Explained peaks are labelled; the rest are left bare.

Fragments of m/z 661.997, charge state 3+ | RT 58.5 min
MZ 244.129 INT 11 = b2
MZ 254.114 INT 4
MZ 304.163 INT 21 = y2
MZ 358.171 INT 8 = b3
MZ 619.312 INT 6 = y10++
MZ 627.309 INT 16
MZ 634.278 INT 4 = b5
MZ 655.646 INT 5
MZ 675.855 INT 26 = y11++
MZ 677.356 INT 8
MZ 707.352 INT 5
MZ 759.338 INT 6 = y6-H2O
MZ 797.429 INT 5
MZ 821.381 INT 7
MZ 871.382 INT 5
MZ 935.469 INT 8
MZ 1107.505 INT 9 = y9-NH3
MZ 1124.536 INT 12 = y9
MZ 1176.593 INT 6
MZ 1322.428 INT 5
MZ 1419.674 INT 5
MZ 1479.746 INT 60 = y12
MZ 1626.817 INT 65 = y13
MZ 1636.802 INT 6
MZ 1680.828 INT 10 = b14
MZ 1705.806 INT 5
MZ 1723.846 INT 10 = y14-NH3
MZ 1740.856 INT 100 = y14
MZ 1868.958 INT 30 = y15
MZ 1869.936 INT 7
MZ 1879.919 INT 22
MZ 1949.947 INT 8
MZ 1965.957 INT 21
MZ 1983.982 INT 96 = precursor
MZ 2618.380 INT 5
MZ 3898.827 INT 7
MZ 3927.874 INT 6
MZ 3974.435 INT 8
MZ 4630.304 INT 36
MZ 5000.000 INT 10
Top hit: DKNFEIIFISSDRDER [99%]
Modified residues: none | Elemental formula: C86H134N24O30 | Calculated mass: 1982.9698 Da | Share of listed intensity explained: 69% | Bonds covered: 8 of 15

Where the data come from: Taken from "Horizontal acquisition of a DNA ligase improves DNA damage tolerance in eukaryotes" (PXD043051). organism=Adineta vaga. Sample conditions: material: whole animal soluble protein extract. The peptides result from digestion with trypsin. Acquisition was done on timsTOF Pro.